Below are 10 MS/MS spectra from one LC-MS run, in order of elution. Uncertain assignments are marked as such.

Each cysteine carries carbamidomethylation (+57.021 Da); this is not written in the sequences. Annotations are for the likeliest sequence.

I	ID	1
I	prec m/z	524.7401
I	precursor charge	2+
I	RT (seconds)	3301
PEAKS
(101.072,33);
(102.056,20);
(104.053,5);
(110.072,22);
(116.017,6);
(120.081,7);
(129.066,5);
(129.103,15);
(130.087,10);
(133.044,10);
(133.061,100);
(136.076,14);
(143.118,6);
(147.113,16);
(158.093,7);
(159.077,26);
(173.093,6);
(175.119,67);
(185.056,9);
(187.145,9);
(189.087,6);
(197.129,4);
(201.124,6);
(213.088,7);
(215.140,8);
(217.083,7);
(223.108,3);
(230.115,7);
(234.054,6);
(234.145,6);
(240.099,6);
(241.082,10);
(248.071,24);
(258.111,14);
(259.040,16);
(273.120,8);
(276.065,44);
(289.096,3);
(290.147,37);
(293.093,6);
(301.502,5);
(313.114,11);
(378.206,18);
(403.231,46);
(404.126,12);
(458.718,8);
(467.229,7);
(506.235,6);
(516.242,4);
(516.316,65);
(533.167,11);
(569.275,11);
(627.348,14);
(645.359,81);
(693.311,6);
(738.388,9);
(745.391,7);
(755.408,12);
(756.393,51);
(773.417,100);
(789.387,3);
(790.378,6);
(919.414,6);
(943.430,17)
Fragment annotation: 175.119 is y1+; 290.147 is y2+; 403.231 is y3+; 516.316 is y4+; 645.359 is y5+; 773.417 is y6+; 467.229 is y7++; 276.065 is b2+; 404.126 is b3+; 533.167 is b4+; 158.093 is y1-NH3+; 273.120 is y2-NH3+; 627.348 is y5-H2O+; 755.408 is y6-H2O+; 756.393 is y6-NH3+; 378.206 is y6-H2O++; 458.718 is y7-NH3++; 248.071 is a2+; 230.115 is internal QE-CO; 240.099 is internal QE-H2O; 258.111 is internal QE; 289.096 is internal CQ; 101.072 is Imm-Q; 102.056 is Imm-E; 133.044 is Imm-C(cam)
What it could be:
- DCQELIDR: 98%
Chemical formula: C41H69N13O17S | Error: +0.1 ppm | Species: Gallus gallus | Order not shown by the fragments: none

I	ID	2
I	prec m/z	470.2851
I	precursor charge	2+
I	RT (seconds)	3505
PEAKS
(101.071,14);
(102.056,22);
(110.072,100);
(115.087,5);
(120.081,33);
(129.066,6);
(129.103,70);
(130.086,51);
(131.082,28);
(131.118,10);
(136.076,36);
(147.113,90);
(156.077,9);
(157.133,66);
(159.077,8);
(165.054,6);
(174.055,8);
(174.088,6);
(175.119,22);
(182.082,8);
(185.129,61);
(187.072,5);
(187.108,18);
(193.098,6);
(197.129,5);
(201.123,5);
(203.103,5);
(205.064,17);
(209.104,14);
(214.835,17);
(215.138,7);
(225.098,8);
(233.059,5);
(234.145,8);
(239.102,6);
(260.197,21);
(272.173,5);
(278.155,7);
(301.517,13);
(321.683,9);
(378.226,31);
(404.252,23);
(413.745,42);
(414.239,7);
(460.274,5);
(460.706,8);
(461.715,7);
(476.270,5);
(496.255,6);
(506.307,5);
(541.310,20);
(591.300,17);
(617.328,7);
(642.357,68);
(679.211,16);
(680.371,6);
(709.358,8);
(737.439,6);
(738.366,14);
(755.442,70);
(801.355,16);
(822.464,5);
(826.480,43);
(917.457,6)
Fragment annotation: 147.113 is y1+; 260.197 is y2+; 404.252 is y4+; 541.310 is y5+; 642.357 is y6+; 321.683 is y6++; 755.442 is y7+; 378.226 is y7++; 826.480 is y8+; 413.745 is y8++; 185.129 is b2+; 680.371 is b7+; 129.103 is y1-H2O+; 130.086 is y1-NH3+; 157.133 is a2+; 197.129 is internal LT-H2O; 215.138 is internal LT; 225.098 is internal HS; 110.072 is Imm-H
What it could be:
- LALTHSGLK: 95%
Chemical formula: C42H74N12O12 | Error: +0.8 ppm | Species: Gallus gallus | Order not shown by the fragments: S6-G7

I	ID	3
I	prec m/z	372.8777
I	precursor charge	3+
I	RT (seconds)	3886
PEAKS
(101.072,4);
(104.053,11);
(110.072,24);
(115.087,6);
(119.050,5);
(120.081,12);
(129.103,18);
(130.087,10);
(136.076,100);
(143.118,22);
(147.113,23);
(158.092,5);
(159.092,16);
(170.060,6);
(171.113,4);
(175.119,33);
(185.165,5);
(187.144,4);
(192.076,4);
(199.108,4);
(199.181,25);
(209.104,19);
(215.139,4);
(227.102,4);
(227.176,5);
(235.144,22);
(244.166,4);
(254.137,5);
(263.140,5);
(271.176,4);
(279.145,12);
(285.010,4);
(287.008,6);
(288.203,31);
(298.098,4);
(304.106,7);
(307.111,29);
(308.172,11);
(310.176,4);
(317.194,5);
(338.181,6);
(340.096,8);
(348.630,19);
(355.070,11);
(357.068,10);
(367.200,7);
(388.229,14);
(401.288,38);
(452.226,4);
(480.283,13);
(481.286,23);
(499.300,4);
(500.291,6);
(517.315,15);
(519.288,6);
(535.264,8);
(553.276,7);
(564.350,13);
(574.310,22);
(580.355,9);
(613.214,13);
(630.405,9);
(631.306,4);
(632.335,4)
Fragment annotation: 175.119 is y1+; 288.203 is y2+; 401.288 is y3+; 564.350 is y4+; 209.104 is b2+; 308.172 is b3+; 452.226 is b5+; 553.276 is b6+; 158.092 is y1-NH3+; 271.176 is y2-NH3+; 535.264 is b6-H2O+; 367.200 is precursor-NH3+++; 110.072 is Imm-H; 136.076 is Imm-Y
What it could be:
- AHVSGTYLIR: 95%
Chemical formula: C50H81N15O14 | Error: +2.3 ppm | Species: Gallus gallus | Order not shown by the fragments: A1-H2, S4-G5

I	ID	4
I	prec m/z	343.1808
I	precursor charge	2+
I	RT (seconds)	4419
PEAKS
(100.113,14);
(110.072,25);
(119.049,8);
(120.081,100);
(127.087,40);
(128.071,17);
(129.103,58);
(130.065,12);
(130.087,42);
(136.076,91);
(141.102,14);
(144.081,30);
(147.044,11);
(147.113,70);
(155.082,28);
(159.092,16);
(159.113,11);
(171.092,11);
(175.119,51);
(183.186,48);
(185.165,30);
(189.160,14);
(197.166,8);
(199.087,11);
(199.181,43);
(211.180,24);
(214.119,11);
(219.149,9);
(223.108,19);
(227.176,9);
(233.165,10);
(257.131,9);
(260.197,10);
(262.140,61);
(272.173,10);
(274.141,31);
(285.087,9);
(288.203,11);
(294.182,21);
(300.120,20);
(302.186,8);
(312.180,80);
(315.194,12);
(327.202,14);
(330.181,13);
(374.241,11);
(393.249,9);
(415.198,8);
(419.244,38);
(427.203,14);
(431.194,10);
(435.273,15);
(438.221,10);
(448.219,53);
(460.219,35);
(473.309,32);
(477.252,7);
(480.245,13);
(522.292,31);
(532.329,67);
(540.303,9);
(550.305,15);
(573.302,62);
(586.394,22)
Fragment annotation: nothing assigned
What it could be: no reliable match

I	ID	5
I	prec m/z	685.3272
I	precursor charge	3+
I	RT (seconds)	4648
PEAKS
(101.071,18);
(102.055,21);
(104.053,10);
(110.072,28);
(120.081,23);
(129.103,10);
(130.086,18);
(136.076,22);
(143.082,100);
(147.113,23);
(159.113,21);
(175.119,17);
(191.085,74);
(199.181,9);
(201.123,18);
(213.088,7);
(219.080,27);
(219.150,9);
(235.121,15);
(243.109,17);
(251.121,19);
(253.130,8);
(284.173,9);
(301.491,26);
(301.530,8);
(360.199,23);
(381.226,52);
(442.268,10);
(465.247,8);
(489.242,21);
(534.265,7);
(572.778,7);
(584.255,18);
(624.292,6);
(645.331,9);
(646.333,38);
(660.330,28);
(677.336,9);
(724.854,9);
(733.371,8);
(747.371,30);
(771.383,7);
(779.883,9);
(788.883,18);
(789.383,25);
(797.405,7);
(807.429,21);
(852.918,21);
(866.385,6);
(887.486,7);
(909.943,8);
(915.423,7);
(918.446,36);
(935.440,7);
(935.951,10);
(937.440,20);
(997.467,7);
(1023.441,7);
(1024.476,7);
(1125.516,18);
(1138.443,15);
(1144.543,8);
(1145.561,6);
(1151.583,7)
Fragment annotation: 147.113 is y1+; 284.173 is y2+; 381.226 is y3+; 645.331 is y5+; 1151.583 is y9+; 733.371 is y11++; 797.405 is y12++; 918.446 is y14++; 219.080 is b2+; 129.103 is y1-H2O+; 130.086 is y1-NH3+; 724.854 is y11-NH3++; 788.883 is y12-NH3++; 852.918 is y13-NH3++; 909.943 is y14-NH3++; 191.085 is a2+; 101.071 is Imm-Q; 104.053 is Imm-M; 110.072 is Imm-H; 136.076 is Imm-Y; 789.383 is y12-NH3++ iso1
What it could be:
- SMNQQWQHQLQTYPHK: 98%
Chemical formula: C90H132N28O26S | Error: +0.5 ppm | Species: Gallus gallus | Order not shown by the fragments: S1-M2, N3-Q4, W6-Q7, H8-Q11, T12-Y13

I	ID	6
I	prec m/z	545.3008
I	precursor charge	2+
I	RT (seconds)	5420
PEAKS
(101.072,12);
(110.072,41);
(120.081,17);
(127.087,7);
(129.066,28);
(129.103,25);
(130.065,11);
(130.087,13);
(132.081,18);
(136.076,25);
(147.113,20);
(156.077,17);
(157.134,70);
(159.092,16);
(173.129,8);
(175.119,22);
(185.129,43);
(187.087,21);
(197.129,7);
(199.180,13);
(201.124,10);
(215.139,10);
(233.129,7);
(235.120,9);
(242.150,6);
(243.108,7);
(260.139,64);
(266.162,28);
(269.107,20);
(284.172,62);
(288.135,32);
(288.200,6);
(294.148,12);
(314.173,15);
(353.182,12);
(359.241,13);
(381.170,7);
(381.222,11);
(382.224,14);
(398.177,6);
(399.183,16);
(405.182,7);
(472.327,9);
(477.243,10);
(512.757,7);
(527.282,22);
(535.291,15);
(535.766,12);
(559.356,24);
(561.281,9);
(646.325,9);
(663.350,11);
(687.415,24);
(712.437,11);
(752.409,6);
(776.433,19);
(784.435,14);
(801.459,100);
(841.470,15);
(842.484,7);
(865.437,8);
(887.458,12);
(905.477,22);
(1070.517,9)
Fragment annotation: 147.113 is y1+; 294.148 is y2+; 535.291 is y4+; 663.350 is y5+; 776.433 is y6+; 905.477 is y7+; 185.129 is b2+; 314.173 is b3+; 129.103 is y1-H2O+; 130.087 is y1-NH3+; 405.182 is y3-NH3+; 646.325 is y5-NH3+; 712.437 is y6-CH4SO+; 887.458 is y7-H2O+; 157.134 is a2+; 101.072 is Imm-Q
What it could be:
- ALELQLQM[+15.9949]K: 95%
Chemical formula: C47H84N12O15S | Error: -2.7 ppm | Species: Gallus gallus | Order not shown by the fragments: A1-L2, L6-Q7

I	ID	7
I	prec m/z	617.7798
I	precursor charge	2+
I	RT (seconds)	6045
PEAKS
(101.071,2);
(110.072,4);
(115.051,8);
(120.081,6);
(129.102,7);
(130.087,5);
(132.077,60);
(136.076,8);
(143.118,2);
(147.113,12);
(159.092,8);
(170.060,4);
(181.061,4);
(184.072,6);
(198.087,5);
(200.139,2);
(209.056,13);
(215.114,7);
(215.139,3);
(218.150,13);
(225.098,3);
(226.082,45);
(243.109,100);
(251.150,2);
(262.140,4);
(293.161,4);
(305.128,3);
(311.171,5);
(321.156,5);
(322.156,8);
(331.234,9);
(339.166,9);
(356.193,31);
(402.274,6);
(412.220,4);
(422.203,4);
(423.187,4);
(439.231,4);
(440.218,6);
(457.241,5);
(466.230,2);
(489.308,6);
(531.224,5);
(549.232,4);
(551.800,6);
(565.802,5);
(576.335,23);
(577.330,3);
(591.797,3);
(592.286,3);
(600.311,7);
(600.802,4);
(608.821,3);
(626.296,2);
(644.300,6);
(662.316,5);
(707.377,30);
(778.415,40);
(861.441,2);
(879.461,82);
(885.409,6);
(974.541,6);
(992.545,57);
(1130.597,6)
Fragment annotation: nothing assigned
What it could be: no confident match
Part of the spectrum fits: NQLTAMSSALAK, 2+, precursor 617.83. Ions: 147.113 is y1+; 218.150 is y2+; 243.109 is b2+; 331.234 is y3+; 356.193 is b3+; 402.274 is y4+; 457.241 is b4+; 576.335 is y6+; 707.377 is y7+; 778.415 is y8+; 879.461 is y9+; 992.545 is y10+

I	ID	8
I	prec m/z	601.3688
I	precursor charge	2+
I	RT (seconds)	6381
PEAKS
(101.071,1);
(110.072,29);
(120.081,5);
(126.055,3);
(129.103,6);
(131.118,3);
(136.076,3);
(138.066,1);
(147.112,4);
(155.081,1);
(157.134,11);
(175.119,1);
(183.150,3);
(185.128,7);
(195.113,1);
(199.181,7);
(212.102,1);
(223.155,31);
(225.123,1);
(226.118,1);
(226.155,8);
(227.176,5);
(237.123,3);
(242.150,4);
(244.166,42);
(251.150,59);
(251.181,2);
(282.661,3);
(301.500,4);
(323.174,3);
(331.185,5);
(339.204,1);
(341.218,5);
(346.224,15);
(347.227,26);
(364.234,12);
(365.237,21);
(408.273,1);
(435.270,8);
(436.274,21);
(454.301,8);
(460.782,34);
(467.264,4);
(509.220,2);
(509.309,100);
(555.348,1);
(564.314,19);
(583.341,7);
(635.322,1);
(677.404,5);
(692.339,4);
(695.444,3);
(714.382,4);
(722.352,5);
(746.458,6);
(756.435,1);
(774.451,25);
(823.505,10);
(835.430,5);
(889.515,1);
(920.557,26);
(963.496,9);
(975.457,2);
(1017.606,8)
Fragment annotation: 147.112 is y1+; 244.166 is y2+; 341.218 is y3+; 509.309 is y5+; 823.505 is y8+; 920.557 is y9+; 460.782 is y9++; 1017.606 is y10+; 185.128 is b2+; 129.103 is y1-H2O+; 226.155 is y2-H2O+; 157.134 is a2+
What it could be:
- AIPPSVKPAPPK: 65%
- AIPPPVKPASPK: 30%

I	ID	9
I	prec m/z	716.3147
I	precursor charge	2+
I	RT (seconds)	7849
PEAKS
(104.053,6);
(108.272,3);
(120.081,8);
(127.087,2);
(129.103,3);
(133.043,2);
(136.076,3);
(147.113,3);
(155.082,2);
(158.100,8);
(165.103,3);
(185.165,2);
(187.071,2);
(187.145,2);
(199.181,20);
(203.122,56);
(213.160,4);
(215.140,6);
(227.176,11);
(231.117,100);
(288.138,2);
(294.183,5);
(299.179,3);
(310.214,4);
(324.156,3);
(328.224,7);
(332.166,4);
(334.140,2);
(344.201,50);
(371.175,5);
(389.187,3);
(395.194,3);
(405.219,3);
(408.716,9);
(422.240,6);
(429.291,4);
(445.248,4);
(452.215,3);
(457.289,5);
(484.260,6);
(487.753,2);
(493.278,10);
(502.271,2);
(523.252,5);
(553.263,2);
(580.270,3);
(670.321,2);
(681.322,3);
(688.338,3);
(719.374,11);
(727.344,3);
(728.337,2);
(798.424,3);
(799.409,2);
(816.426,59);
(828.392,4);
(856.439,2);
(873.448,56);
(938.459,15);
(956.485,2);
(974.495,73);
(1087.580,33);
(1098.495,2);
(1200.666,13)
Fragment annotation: nothing assigned
What it could be: no reliable match
Part of the spectrum fits: MVIITGPPEAQFK, 2+, precursor 715.89. Ions: 147.113 is y1+; 231.117 is b2+; 294.183 is y2+; 344.201 is b3+; 422.240 is y3+; 493.278 is y4+; 719.374 is y6+; 816.426 is y7+; 873.448 is y8+; 974.495 is y9+; 1087.580 is y10+; 1200.666 is y11+

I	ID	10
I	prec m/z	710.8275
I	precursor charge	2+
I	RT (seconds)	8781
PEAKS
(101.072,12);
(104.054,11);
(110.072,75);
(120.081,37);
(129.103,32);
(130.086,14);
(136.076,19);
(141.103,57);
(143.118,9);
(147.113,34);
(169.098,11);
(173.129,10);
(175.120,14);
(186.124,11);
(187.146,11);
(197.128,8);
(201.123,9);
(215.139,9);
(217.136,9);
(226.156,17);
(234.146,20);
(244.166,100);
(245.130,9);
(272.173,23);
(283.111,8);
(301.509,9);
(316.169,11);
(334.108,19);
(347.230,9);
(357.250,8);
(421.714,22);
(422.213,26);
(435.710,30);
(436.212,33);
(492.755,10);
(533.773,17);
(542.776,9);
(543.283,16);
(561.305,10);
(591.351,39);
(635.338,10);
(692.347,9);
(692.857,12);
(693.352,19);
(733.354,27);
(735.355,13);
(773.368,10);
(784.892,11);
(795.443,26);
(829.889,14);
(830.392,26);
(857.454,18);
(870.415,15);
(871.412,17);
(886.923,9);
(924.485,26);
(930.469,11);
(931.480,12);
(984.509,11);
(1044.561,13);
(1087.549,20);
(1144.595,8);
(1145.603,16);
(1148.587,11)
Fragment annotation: 147.113 is y1+; 234.146 is y2+; 347.230 is y3+; 591.351 is y5+; 795.443 is y7+; 924.485 is y8+; 1087.549 is y9+; 334.108 is b3+; 129.103 is y1-H2O+; 130.086 is y1-NH3+; 104.054 is Imm-M; 120.081 is Imm-F; 136.076 is Imm-Y
What it could be:
- ADM[+15.9949]YEGFPFLSK: 95%
Chemical formula: C66H93N13O20S | Error: +1.7 ppm | Species: Gallus gallus | Order not shown by the fragments: A1-M3, G6-F7, P8-F9

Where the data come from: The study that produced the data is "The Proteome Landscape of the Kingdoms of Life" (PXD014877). Sample details: organism: Gallus gallus; fraction: high-pH fraction 7. Protein digestion was performed with trypsin. Run on Q Exactive, fragmented with HCD.